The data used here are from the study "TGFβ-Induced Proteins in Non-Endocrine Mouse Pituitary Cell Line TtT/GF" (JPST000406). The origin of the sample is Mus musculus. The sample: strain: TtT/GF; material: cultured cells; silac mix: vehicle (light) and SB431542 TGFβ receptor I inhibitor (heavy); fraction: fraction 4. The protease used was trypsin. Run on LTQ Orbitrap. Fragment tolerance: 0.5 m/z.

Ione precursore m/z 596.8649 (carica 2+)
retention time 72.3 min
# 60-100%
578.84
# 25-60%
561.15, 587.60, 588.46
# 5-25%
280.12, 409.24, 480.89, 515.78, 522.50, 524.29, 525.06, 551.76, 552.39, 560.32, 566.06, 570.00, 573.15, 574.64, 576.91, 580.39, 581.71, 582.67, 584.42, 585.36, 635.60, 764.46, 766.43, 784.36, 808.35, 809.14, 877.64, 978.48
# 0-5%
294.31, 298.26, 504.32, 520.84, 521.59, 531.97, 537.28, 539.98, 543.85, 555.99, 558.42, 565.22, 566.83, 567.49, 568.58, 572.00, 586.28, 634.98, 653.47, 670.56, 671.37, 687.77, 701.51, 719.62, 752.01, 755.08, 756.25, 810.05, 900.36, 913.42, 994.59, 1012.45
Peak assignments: y2 at 280.12, y3 at 409.24, y4 at 522.50, y5 at 635.60, y6 at 764.46, y7 at 877.64, y8 at 978.48, b5 at 558.42, b6 at 671.37, b7 at 784.36, b8 at 913.42, b9 at 1012.45, y4-H2O at 504.32, y8-H2O++ at 480.89, b3-H2O at 298.26, b6-H2O at 653.47, b7-H2O at 766.43, b9-H2O at 994.59, prec-H2O++ at 587.60
Proposed sequence: LTTLELLEVR(+6), probability 99%
PTMs: a heavy SILAC label on R10; Molecular formula: C47[13C]6H95N13O17; Theoretical neutral mass: 1191.7170 Da; Mass error: -1.5 ppm; Intensity explained: 34%; Backbone bonds with an ion: 8 of 9; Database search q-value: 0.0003; Source protein: Spectrin beta chain, non-erythrocytic 1 (Sptbn1, Q62261); Taxon: Mus musculus; Observed mass: 1191.715 Da